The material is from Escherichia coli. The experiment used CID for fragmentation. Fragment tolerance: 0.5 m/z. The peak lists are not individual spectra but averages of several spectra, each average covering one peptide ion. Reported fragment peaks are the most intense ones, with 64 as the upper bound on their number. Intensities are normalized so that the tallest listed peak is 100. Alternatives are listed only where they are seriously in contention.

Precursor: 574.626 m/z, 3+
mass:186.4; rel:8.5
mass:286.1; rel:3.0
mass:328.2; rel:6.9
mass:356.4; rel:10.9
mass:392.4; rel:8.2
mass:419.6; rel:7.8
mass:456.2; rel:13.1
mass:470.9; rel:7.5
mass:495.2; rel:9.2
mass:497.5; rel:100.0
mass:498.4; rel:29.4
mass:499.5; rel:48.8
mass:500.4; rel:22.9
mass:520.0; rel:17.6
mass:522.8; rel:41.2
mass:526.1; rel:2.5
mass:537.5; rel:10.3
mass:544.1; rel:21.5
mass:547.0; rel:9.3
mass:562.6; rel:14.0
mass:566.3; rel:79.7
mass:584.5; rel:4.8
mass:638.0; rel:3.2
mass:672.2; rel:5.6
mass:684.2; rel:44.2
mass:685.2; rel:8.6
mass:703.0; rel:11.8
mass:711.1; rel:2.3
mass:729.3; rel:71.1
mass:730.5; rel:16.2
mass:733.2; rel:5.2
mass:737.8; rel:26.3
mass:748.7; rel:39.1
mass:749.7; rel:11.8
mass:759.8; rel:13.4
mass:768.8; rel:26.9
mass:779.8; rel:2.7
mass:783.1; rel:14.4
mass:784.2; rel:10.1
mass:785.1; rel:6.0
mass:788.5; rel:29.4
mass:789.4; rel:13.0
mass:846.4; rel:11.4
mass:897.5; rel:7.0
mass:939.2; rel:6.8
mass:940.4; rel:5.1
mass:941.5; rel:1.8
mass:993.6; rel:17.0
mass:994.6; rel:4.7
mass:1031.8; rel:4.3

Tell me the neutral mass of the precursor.
(m/z − 1.00728) × 3 = 1720.856 Da.

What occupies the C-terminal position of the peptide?
Lysine (K).

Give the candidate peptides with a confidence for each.
GKPMDTVPLVM(ox)M(ox)AATK
How sure: 99%
Alternative assignments: none

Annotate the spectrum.
497.5 is y9^2 | 729.3 is b7 | 684.2 is y6 | 788.5 is b15^2 | 768.8 is y14^2 | 737.8 is b14^2 | 520.0 is b10^2 | 993.6 is y9 | 783.1 is y7 | 759.8 is y14-18^2 | 547.0 is y10^2 | 685.2 is y6 13C | 392.4 is y7^2 | 994.6 is y9 13C